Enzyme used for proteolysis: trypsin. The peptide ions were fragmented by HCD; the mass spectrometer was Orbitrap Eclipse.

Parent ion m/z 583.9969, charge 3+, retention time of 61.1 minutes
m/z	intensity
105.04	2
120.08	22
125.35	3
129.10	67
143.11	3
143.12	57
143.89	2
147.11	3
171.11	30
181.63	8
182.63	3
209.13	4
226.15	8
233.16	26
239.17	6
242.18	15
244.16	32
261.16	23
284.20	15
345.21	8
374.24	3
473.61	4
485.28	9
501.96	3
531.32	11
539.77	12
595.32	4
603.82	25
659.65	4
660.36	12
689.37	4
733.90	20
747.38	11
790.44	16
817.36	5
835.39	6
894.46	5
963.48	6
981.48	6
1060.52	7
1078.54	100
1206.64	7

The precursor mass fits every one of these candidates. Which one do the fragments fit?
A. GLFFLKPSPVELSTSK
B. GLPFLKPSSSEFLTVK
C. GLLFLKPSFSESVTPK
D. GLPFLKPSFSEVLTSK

Option C. Matched b and y ions stand at 3 for A, 3 for B, 16 for C and 3 for D.

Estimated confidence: high
Fragment assignments: y1 +K at 147.11; y2 +P at 244.16; y3 +T at 345.21; y5 +SV at 531.32; y6 +E at 660.36; y7 +S at 747.38; y8 +F at 894.46; y9 +S at 981.48; y10 +P at 1078.54; y10^2 at 539.77; y11 +K at 1206.64; y11^2 at 603.82; y13^2 +FL at 733.90; y14^2 +L at 790.44; b2 +GL at 171.11; b3 +L at 284.20; y1-H2O at 129.10; y2-H2O at 226.15; y9-H2O at 963.48; y10-H2O at 1060.52; y11-NH3^2 at 595.32; a2 at 143.12; internal-LF-CO at 233.16; internal-LK at 242.18; internal-LF at 261.16; internal-LLF at 374.24; imm. F at 120.08